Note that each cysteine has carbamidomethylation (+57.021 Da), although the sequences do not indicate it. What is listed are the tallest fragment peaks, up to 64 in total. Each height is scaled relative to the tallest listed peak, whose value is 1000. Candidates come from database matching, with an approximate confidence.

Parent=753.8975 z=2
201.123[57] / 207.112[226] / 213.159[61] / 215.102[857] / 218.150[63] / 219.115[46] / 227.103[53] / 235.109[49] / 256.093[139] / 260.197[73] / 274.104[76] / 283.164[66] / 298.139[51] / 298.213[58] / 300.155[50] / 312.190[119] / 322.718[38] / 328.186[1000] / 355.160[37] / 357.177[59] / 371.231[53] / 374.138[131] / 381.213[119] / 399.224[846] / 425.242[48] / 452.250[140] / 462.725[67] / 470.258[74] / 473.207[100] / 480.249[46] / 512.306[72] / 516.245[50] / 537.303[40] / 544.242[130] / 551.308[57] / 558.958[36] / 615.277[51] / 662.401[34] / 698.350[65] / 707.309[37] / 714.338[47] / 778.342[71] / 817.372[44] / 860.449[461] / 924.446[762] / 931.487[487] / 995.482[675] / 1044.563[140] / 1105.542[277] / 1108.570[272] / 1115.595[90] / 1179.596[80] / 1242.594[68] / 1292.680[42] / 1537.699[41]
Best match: DVLAIAPEM[+15.9949]VAYAK - 99%
Mods: oxidation on M9; Chemical formula: C68H111N15O21S; Error: +0.3 ppm; Matched intensity: 80%; Bonds covered: 9 of 13; Observed mass: 1505.780 Da
Interpreted peaks:
m/z 328.186: b3+
m/z 215.102: b2+
m/z 399.224: b4+
m/z 924.446: y8+
m/z 995.482: y9+
m/z 931.487: y9-CH4SO+
m/z 860.449: y8-CH4SO+
m/z 1108.570: y10+
m/z 207.112: AY-CO internal
m/z 452.250: y4+
m/z 1044.563: y10-CH4SO+
m/z 374.138: PEM[+15.9949] internal
m/z 544.242: PEM[+15.9949]VA internal
m/z 381.213: y3+
m/z 473.207: PEM[+15.9949]V internal
m/z 1179.596: y11+
m/z 512.306: b5+
m/z 462.725: y8++
m/z 698.350: y6+
m/z 218.150: y2+
m/z 213.159: VL internal
m/z 298.213: LAI internal
m/z 201.123: y2-NH3+
m/z 371.231: a4+
m/z 227.103: PE internal
m/z 298.139: APE internal
m/z 235.109: AY internal
m/z 1292.680: y12+
m/z 707.309: PEM[+15.9949]VAY internal

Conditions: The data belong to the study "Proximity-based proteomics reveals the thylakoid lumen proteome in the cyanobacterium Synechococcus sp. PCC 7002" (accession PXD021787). Species in the dataset: Synechococcus sp. and Picosynechococcus sp. PCC 7002. The sample: strain: PCC 7002; material: cells; medium: A+ medium, 37 °C, continuous light; treatment: biotin-phenol 2.5 mM 30 min then H2O2 10 mM 1 min (APEX2 labelling); extract: streptavidin enrichment of biotinylated proteins, on-bead trypsin digest. The proteins underwent trypsin digestion. Measurements were performed with Q Exactive HF-X as the instrument. Fragments with a clear isotope pattern were recalculated as singly charged ions.